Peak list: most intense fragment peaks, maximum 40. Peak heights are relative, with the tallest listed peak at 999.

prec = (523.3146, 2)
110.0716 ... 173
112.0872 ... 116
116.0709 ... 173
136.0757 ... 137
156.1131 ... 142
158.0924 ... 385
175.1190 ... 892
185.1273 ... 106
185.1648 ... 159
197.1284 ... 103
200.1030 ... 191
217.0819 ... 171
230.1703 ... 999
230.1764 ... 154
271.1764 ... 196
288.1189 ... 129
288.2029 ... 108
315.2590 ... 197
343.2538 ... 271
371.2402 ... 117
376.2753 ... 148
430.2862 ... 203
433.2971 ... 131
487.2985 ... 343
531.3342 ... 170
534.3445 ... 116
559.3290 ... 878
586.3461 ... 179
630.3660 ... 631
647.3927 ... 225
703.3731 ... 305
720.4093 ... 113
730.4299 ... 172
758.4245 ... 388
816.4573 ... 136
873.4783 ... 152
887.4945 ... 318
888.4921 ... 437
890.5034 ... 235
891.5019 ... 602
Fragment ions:
imm(R-NH3)	112.0872
y1-NH3	158.0924
y1	175.1190
AQ internal	200.1030
SE internal	217.0819
cleaved tag	230.1703
y2-NH3	271.1764
SEA internal	288.1189
y2	288.2029
a1	315.2590
b1	343.2538
b2	430.2862
y4	487.2985
a3	531.3342
b3	559.3290
b4	630.3660
y6	703.3731
a5	730.4299
b5	758.4245
Possible sequences:
  [TMT6plex]-LSEAQLR (firm, 99%)
Elemental formula: C42[13C]4H81N12[15N]O14
Calculated monoisotopic mass: 1044.6130 Da
Precursor mass error: +1.5 ppm
Cleavages seen: 6 of 6
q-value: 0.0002

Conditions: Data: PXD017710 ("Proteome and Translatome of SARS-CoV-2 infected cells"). The material is from Homo sapiens. Experimental condition: run type: fraction series; material: cells; fraction: 3. Digestion of the proteins employed trypsin. Acquired on Q Exactive HF with HCD.